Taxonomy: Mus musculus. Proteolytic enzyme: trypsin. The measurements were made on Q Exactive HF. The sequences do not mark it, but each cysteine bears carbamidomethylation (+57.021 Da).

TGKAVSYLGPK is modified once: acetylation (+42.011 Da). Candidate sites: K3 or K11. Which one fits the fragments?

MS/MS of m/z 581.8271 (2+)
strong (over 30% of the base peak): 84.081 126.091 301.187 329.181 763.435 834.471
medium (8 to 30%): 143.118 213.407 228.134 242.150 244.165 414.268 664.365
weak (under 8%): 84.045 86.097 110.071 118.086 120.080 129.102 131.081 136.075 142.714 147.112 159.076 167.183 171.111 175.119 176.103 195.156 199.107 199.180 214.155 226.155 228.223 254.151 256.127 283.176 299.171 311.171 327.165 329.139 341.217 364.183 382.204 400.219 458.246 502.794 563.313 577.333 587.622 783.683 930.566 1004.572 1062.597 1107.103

Site = K3; peptide = TGK(+42.01)AVSYLGPK. ion(s): b3 at 329.181, y7 at 763.435 and y8 at 834.471 | fits: K3 | does not fit: K11.

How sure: firm, 99%
Ion assignments:
147.11 y1
244.17 y2
301.19 y3
414.27 y4
577.33 y5
664.37 y6
763.44 y7
834.47 y8
1004.57 y9
502.79 y9++
159.08 b2
329.18 b3
400.22 b4
129.10 y1-H2O
226.16 y2-H2O
283.18 y3-H2O
311.17 b3-H2O
382.20 b4-H2O
131.08 a2
171.11 internal-AV
214.16 internal-K(+42.01)A-CO
228.13 internal-GK(+42.01)
242.15 internal-K(+42.01)A
299.17 internal-GK(+42.01)A
341.22 internal-K(+42.01)AV
364.18 internal-SYL
84.08 imm(K-NH3)
86.10 imm(L/I)
126.09 imm(K(ac)-NH3)
136.08 imm(Y)
143.12 imm(K(ac))